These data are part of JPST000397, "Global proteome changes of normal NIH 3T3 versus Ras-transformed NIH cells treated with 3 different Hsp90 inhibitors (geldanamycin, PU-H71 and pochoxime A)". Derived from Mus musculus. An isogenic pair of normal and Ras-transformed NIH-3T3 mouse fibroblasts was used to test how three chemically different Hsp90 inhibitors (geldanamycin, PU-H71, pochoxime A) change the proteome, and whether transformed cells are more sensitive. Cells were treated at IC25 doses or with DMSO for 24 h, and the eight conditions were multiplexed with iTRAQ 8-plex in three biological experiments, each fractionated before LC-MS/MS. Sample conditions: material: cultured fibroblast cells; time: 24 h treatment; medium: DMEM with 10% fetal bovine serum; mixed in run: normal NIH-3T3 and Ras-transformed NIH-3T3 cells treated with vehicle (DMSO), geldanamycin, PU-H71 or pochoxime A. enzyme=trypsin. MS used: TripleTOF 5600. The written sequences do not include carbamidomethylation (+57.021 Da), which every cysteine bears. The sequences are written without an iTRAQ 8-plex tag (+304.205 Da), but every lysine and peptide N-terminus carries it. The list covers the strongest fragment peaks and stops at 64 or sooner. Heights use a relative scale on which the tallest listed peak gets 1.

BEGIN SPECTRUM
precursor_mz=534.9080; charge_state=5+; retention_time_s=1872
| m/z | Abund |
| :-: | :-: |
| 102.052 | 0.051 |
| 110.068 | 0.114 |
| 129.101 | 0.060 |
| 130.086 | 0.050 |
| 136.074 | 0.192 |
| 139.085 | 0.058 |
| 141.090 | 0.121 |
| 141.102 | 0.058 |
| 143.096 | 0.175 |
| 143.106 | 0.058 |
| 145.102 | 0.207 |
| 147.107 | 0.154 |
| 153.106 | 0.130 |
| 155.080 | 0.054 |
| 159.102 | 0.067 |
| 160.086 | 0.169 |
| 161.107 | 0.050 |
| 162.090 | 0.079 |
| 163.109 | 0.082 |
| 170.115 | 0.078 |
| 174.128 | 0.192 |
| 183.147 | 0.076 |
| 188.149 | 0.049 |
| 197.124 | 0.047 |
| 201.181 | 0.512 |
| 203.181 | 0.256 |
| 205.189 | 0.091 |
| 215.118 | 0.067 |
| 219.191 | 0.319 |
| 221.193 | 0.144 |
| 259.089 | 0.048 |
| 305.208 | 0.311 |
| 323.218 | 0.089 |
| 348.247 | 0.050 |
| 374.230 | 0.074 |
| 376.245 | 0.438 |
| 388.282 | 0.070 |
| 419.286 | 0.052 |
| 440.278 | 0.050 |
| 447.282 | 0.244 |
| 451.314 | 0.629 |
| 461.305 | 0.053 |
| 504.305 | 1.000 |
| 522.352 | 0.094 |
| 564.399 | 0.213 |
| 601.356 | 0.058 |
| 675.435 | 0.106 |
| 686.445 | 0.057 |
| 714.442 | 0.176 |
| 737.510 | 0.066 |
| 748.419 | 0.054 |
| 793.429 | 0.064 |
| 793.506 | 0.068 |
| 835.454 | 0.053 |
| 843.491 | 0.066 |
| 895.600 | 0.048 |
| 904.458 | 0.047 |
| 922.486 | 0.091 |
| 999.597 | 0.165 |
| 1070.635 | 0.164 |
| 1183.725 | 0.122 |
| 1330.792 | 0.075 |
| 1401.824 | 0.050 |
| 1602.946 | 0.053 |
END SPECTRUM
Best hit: AAGPLESSGKEEITQLK, probability 99%
Calculated mass: 2669.5368 Da
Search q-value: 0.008
Protein match: Ribosome-binding protein 1 (Rrbp1, Q99PL5)
Protein's organism: Mus musculus
Measured neutral mass: 2669.504 Da
Interpreted peaks: 451.314 [y1], 564.399 [y2], 793.506 [y4], 376.245 [b1], 447.282 [b2], 504.305 [b3], 601.356 [b4], 714.442 [b5], 843.491 [b6], 675.435 [y3-17], 348.247 [a1], 419.286 [a2], 686.445 [a5], 305.208 [whole tag]